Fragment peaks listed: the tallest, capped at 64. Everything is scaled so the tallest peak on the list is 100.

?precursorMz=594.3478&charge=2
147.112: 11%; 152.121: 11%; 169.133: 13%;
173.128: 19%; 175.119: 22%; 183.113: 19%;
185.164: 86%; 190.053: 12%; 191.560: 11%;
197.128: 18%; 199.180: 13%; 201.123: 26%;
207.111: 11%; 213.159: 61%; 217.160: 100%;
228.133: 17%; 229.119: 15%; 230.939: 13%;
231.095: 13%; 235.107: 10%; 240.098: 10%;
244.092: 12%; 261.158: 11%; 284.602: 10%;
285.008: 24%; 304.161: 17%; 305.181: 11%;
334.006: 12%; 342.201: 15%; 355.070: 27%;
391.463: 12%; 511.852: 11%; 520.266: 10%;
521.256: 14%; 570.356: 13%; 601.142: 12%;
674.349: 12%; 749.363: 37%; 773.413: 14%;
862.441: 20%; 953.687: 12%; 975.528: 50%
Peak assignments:
147.112	y1 +K
305.181	y3 +GT
521.256	y5 +SE
749.363	y7 +DL
862.441	y8 +L
975.528	y9 +L
213.159	b2 +LV
185.164	a2
342.201	internal LLD
Potential peptides:
#1 LVLLDLSEGTK: high
Chemical formula: C53H94N12O18
Mass error: +0.1 ppm
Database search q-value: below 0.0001
Species: Homo sapiens

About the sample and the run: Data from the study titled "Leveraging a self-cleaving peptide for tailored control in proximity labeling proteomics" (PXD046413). Sample species: Homo sapiens. Experimental condition: material: cells; extract: streptavidin pull-down of biotinylated proteins. The digesting enzyme was trypsin. Which instrument? Q Exactive HF. Fragment peaks have been charge-reduced to 1+ wherever their charge could be determined.